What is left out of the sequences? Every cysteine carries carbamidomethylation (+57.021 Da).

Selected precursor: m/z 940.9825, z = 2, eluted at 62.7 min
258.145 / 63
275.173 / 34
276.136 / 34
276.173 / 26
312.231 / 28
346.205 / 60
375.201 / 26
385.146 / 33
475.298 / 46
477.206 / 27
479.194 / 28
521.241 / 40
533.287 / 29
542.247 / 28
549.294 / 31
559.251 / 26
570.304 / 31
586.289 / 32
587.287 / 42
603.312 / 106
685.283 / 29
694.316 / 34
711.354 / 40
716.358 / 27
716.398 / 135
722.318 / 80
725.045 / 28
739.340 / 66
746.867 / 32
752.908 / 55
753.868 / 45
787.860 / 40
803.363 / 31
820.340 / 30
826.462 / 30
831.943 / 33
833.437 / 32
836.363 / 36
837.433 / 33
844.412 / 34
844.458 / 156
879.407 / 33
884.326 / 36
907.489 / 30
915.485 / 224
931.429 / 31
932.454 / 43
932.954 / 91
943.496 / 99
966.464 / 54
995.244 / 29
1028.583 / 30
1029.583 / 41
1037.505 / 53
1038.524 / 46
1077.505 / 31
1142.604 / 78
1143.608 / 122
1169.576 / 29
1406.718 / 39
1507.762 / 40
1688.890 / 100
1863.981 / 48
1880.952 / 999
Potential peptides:
  AFGVSNYNIAQIQEAQK (99%)
Modified residues: none; Elemental formula: C83H129N23O27; Theoretical neutral mass: 1879.9428 Da; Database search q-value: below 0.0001; Protein's organism: Flavobacterium johnsoniae; Neutral mass: 1879.950 Da
Fragment annotation:
258.145,y2-NH3
275.173,y2
276.136,b3
346.205,y3
375.201,b4
559.251,b6-NH3
586.289,y5-NH3
603.312,y5
716.398,y6
722.318,b7-NH3
739.340,b7
753.868,y13²⁺
836.363,b8-NH3
844.458,y7
915.485,y8
932.454,parent-NH3²⁺
932.954,parent-NH3²⁺ M+1
966.464,b9
1028.583,y9
1037.505,b10
1142.604,y10
1406.718,b13
1880.952,parent

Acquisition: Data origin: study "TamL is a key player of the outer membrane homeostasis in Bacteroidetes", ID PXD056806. Sampled organism(s): Flavobacterium johnsoniae. Sample details: medium: CYE medium. Enzymatic digestion was performed using trypsin. MS/MS acquired on timsTOF Pro.